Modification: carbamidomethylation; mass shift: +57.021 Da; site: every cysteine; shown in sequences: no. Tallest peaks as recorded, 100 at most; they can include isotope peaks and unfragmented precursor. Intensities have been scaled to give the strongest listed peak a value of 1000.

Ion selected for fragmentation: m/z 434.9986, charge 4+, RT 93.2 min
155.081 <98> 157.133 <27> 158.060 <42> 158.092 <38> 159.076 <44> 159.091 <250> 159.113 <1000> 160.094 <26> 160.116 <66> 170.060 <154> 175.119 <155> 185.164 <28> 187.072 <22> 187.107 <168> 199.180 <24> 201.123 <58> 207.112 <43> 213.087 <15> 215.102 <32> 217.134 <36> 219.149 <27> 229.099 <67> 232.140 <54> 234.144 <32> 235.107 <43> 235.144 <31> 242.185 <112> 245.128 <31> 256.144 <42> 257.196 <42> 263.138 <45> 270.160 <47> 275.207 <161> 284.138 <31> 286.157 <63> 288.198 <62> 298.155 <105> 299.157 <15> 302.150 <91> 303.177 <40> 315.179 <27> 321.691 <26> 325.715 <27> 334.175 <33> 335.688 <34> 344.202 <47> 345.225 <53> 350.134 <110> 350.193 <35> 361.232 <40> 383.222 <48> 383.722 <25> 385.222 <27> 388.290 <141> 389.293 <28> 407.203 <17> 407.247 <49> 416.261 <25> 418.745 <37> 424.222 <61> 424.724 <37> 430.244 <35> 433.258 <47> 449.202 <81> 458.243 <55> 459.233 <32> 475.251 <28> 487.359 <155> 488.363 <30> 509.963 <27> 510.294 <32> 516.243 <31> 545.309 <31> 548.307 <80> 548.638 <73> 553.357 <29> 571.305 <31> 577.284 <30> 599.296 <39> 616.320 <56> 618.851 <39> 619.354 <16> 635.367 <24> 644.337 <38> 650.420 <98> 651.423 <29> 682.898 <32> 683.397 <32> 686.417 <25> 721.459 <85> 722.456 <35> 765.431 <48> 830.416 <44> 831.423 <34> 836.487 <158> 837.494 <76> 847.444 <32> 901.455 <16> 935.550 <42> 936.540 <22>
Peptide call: SVWKGPFVDAYVLKK 0.99
Calculated mass: 1735.9661 Da
Precursor error: -0.5 ppm
Share of listed intensity explained: 60%
Bonds covered: 10 of 14
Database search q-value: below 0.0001
Observed mass: 1735.965 Da
Fragment matches: a2+ 159.113, imm(W) 159.091, b2+ 187.107, y2+ 275.207, y7+ 836.487, y4+ 487.359, y3+ 388.290, int LK 242.185, int DAY 350.134, y5+ 650.420, int GP 155.081, int GPF 302.150, y6+ 721.459, int VDAY 449.202, y7+ M+1 837.494, a2+ M+1 160.116, int YV 263.138, int DA-CO 159.076, int AY-CO 207.112, int AY 235.107, y2-H2O+ 257.196, y8+ 935.550, y6++ 361.232, y11++ 618.851, y7++ 418.745, int PF-CO 217.134, int KGPF 430.244, y6+ M+1 722.456, int AYV 334.175, int VD 215.102, y12++ M+1 683.397, y12++ 682.898, int PF 245.128, int YV-CO 235.144, y4+ M+1 488.363, y5+ M+1 651.423, y3+ M+1 389.293, y5++ 325.715, int WK 315.179, imm(W) M+1 160.094, int DA 187.072, y11++ M+1 619.354

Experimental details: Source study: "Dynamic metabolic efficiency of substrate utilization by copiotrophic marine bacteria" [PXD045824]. Species listed for the study: Alteromonas macleodii and Ruegeria pomeroyi DSS-3. Two copiotrophic marine bacteria, Ruegeria pomeroyi DSS-3 and Alteromonas macleodii MIT1002, were grown in batch culture on glucose, acetate, or both at equal carbon equivalents. Growth, uptake, respiration and gene and protein expression were followed through the growth cycle to understand determinants of bacterial growth and carbon use efficiency. Proteomes of biological triplicates were measured by label-free LC-MS/MS. Experimental condition: strain: DSS-3; material: cells; medium: glucose + acetate. Protein digestion was performed with trypsin. What were the spectra measured on? Orbitrap Fusion.